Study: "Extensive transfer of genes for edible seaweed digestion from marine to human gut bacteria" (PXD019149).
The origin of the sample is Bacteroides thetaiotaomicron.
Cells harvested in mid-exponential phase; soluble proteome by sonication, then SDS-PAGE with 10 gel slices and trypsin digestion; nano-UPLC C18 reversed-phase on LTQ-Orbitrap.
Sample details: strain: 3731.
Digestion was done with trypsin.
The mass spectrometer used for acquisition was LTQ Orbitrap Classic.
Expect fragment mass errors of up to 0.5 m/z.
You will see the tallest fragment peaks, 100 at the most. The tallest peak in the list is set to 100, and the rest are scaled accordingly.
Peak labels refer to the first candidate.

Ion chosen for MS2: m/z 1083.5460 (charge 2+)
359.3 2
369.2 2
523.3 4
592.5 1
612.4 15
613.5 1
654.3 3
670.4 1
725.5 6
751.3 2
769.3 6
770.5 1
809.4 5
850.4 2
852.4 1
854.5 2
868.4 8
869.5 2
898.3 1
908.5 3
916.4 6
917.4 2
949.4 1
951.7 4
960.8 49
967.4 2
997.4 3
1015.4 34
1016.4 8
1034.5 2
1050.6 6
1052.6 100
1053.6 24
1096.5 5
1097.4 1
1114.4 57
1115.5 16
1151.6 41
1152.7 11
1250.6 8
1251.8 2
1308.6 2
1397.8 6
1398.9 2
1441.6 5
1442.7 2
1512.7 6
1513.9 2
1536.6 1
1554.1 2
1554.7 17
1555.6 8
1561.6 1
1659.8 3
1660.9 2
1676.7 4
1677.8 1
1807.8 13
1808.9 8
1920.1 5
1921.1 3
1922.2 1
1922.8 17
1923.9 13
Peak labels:
359.3 y3 +DPK
612.4 y6 +PGV
725.5 y7 +L
854.5 y8 +E
1052.6 y10 +PT
1151.6 y11 +V
1250.6 y12 +V
1397.8 y13 +F
1512.7 y14 +D
1659.8 y15 +F
1920.1 y17 +PY
960.8 y17^2
654.3 b5
769.3 b6 +D
916.4 b7 +F
1015.4 b8 +V
1114.4 b9 +V
1441.6 b12 +PTE
1554.7 b13 +L
1807.8 b16 +PGV
1922.8 b17 +D
1034.5 y10-H2O
951.7 y17-H2O^2
751.3 b6-H2O
898.3 b7-H2O
997.4 b8-H2O
1096.5 b9-H2O
613.5 y6 M+1
770.5 b6 M+1
917.4 b7 M+1
1016.4 b8 M+1
1053.6 y10 M+1
1097.4 b9-H2O M+1
1115.5 b9 M+1
1152.7 y11 M+1
1251.8 y12 M+1
1398.9 y13 M+1
1442.7 b12 M+1
1513.9 y14 M+1
1555.6 b13 M+1
1660.9 y15 M+1
1808.9 b16 M+1
1921.1 y17 M+1
1923.9 b17 M+1
Top candidate: VM(ox)PYFDFVVPTELPGVDPK (0.99)
Modifications: oxidation on M2
Chemical formula: C103H152N20O29S
Calculated monoisotopic mass: 2165.0755 Da
Precursor error: +0.9 ppm
Cleavages seen: 12 of 18
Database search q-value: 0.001
Organism: Bacteroides thetaiotaomicron
Order not shown by the fragments: V1-M2, P3-Y4, P10-T11, P14-V16, P18-K19